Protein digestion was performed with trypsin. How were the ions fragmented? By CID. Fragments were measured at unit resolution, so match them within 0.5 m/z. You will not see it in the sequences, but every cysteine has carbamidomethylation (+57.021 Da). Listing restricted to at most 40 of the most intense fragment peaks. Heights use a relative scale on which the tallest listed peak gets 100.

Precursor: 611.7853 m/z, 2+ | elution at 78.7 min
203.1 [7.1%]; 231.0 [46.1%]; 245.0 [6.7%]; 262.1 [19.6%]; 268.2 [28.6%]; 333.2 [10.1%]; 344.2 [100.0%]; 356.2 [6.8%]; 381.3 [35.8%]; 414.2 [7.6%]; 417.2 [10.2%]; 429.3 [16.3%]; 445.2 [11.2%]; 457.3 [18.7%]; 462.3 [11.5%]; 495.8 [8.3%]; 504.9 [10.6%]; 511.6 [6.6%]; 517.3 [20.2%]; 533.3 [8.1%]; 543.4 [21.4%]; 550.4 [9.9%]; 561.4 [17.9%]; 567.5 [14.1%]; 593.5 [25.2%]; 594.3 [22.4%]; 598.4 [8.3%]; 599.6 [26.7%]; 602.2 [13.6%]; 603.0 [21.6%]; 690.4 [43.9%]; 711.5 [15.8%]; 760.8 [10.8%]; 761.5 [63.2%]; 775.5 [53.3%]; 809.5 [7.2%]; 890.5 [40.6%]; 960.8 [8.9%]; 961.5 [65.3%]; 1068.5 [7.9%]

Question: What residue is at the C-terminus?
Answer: K, that is, lysine.

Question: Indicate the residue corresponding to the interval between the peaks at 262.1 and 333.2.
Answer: Here the gap is 71.1, a match for alanine (A) with its residue mass of 71.0.

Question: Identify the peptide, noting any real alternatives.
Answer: {"FNAEAFEQMK[Label:13C(6)15N(2)]": "99%"}

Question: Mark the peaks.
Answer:
414.2	y(3)
543.4	y(4)
690.4	y(5)
761.5	y(6)
381.3	y(6)++
890.5	y(7)
961.5	y(8)
262.1	b(2)
333.2	b(3)
462.3	b(4)
533.3	b(5)
809.5	b(7)
1068.5	b(9)
268.2	y(2)-H2O
245.0	b(2)-NH3
445.2	b(4)-NH3
603.0	p-H2O++

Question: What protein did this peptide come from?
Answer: D-isomer specific 2-hydroxyacid dehydrogenase (NWMN_0801, A0A0H3KBQ5), residues 218 to 227.

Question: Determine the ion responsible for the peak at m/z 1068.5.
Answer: The ion observed at m/z 1068.5 is b(9). It represents the first 9 residues (FNAEAFEQM), charge 1+.

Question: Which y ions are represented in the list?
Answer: y3, y4, y5, y6, y7 and y8.

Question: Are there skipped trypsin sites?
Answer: It has none.